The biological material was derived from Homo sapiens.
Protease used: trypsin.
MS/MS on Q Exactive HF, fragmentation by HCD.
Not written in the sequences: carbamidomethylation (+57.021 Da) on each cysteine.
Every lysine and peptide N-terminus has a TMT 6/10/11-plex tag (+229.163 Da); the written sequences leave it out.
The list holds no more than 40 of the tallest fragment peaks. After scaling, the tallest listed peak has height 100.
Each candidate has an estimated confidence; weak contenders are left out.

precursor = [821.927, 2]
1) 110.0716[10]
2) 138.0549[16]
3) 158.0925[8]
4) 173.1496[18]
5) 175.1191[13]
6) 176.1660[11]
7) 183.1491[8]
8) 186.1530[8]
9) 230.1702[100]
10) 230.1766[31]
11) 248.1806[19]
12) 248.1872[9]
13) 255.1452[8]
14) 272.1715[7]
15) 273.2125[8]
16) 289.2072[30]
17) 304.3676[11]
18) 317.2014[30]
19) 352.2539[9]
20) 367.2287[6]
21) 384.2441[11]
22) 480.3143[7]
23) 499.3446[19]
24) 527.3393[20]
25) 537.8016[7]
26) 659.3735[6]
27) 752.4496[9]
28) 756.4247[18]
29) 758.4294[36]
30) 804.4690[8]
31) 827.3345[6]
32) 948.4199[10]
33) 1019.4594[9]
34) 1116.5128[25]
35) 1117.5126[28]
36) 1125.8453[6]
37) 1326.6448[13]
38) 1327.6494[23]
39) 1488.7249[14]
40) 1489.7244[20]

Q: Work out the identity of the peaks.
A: 230.1702 -> cleaved tag, 289.2072 -> a1+, 317.2014 -> b1+, 1117.5126 -> y11+ isotope, 1116.5128 -> y11+, 527.3393 -> b3+, 499.3446 -> a3+, 175.1191 -> y1+, 1326.6448 -> y13+, 948.4199 -> y9+, 1019.4594 -> y10+, 752.4496 -> b6+, 158.0925 -> y1-NH3+, 255.1452 -> y2-NH3+, 272.1715 -> y2+

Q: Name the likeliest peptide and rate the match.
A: SPLPAGPSSCTSPR
Certainty: firm
Other possibilities: n/a

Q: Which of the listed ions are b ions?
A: b1, b3 and b6.

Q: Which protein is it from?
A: Isoform 2 of Synaptopodin (SYNPO, Q8N3V7-2), residues 826 to 839.